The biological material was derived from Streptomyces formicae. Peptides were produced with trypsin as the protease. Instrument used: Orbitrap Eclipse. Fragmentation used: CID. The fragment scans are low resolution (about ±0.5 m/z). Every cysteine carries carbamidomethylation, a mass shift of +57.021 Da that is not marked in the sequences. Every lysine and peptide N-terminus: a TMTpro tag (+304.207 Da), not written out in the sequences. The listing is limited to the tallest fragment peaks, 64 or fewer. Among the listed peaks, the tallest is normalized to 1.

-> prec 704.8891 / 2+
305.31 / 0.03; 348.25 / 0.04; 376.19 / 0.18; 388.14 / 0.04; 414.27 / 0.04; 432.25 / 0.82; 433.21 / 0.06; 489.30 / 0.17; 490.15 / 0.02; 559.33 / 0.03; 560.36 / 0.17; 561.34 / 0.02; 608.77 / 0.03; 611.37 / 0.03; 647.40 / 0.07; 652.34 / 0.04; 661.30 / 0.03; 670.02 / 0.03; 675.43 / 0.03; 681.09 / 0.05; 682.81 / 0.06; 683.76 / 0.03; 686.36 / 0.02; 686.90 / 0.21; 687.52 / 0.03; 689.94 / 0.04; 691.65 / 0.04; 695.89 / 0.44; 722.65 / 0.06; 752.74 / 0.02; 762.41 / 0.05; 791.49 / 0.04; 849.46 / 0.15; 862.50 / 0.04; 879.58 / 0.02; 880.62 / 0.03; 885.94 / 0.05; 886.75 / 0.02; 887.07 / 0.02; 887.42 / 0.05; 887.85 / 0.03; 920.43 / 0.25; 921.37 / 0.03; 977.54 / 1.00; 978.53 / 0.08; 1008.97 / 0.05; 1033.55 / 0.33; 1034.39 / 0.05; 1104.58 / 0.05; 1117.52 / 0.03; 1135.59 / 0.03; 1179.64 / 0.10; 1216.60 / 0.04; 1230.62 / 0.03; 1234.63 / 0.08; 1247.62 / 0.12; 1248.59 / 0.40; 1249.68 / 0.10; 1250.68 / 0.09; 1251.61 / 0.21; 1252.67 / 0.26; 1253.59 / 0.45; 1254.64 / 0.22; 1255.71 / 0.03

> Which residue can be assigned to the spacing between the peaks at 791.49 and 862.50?
The spacing comes out at 71.01. That corresponds to alanine (A), residue mass 71.04.

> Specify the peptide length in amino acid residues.
Number of residues: 12.

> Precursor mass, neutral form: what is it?
1407.764 Da, from (m/z − 1.00728) × 2.

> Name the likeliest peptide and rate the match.
1. ALASGSADGTVR, probability 99%

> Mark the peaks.
a1 = 348.25 | b1 = 376.19 | y4-18 = 414.27 | y4 = 432.25 | y4+i = 433.21 | b2 = 489.30 | b2+i = 490.15 | b3 = 560.36 | b3+i = 561.34 | b4 = 647.40 | b5-18 = 686.36 | precursor-18^2 = 695.89 | y8 = 762.41 | b6 = 791.49 | y9 = 849.46 | b7 = 862.50 | y10 = 920.43 | y10+i = 921.37 | b8 = 977.54 | b8+i = 978.53 | y11 = 1033.55 | b10-18 = 1117.52 | b10 = 1135.59 | b11-18 = 1216.60 | b11 = 1234.63

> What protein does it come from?
High-affnity carbon uptake protein Hat/HatR (KY5_4304c, A0A291QCH2), residues 1139 to 1150.

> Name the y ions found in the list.
y4, y8, y9, y10 and y11.

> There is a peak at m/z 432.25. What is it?
For m/z 432.25, the assignment is y4: the last 4 residues (GTVR), charge 1+.

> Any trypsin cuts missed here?
None.